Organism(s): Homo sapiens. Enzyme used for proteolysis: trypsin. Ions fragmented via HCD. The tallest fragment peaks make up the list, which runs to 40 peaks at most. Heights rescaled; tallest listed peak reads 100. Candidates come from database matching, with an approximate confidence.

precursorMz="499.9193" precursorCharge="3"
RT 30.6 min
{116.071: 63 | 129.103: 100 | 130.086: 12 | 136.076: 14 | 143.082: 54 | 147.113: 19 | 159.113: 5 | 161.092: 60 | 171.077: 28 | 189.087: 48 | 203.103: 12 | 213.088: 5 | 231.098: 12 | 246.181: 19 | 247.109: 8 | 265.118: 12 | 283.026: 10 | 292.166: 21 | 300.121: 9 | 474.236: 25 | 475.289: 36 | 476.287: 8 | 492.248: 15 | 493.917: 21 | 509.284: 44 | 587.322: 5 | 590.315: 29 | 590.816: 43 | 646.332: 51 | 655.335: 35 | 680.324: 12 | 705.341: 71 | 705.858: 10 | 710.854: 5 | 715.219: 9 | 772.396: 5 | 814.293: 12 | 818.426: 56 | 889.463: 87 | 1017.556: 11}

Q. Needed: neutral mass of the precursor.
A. From (m/z − 1.00728) × 3 we get 1496.736 Da.

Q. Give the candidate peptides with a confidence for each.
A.
1. STEYKALDDTQVK, probability 0.99

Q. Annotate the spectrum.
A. 129.103 y1-H2O | 130.086 y1-NH3 | 136.076 imm(Y) | 147.113 y1 | 161.092 a2 | 171.077 b2-H2O | 189.087 b2 | 203.103 int. TE-CO | 213.088 int. TE-H2O | 231.098 int. TE | 246.181 y2 | 292.166 int. YK | 300.121 b3-H2O | 475.289 y4 | 476.287 int. YKAL | 492.248 int. EYKA | 493.917 p-H2O+++ | 509.284 y9++ | 590.315 y5 | 590.816 y10++ | 646.332 y11-H2O++ | 655.335 y11++ | 680.324 b6 | 705.341 y6 | 705.858 y12++ | 818.426 y7 | 889.463 y8 | 1017.556 y9

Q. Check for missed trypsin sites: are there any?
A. The count is 1, after K5.

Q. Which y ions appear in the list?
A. y1, y2, y4, y5, y6, y7, y8, y9, y10, y11 and y12.

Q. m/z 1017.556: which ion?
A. m/z 1017.556 is identified as y9, representing the last 9 residues (KALDDTQVK), charge 1+.

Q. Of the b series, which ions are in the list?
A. b2 and b6.